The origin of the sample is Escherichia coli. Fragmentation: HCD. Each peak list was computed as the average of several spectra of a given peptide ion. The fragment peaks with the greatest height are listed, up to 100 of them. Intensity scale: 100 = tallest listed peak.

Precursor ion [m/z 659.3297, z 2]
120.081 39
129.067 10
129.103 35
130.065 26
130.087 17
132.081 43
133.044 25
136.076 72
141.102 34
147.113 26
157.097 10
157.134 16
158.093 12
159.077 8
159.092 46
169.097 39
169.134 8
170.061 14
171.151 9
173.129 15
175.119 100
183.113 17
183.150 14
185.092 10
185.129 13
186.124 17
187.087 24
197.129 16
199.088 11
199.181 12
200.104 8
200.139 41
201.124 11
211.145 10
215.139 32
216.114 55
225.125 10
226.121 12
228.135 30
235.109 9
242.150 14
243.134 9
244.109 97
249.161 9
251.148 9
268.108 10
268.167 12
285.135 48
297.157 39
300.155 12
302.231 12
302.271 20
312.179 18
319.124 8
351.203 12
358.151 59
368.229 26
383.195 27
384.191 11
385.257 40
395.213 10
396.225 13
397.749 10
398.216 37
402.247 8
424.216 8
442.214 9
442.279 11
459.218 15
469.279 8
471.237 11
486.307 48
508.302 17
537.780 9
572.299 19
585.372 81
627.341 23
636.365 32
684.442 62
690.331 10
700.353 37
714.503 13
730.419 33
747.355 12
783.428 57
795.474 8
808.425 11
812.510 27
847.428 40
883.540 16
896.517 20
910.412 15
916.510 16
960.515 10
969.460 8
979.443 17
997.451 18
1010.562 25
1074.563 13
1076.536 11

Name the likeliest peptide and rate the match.
GWNLFQLM[Oxidation]HR - 0.99

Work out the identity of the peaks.
120.081 [imm F], 158.093 [y1-NH3], 159.092 [imm W], 175.119 [y1], 216.114 [a2], 244.109 [b2], 312.179 [y2], 358.151 [b3], 395.213 [y3-CH4SO], 424.216 [y6(2+)], 459.218 [y3], 471.237 [b4], 508.302 [y4-CH4SO], 537.780 [y8(2+)], 572.299 [y4], 627.341 [precursor-CH4SO(2+)], 636.365 [y5-CH4SO], 700.353 [y5], 783.428 [y6-CH4SO], 847.428 [y6], 896.517 [y7-CH4SO], 960.515 [y7], 1010.562 [y8-CH4SO], 1074.563 [y8]

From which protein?
Putative lipoprotein AcfD homolog (yghJ, P0CK95), residues 1408 to 1417.

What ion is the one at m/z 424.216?
Assignment for m/z 424.216: y6(2+), i.e. the last 6 residues (FQLMHR), charge 2+.

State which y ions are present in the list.
y1, y2, y3, y4, y5, y6, y7 and y8.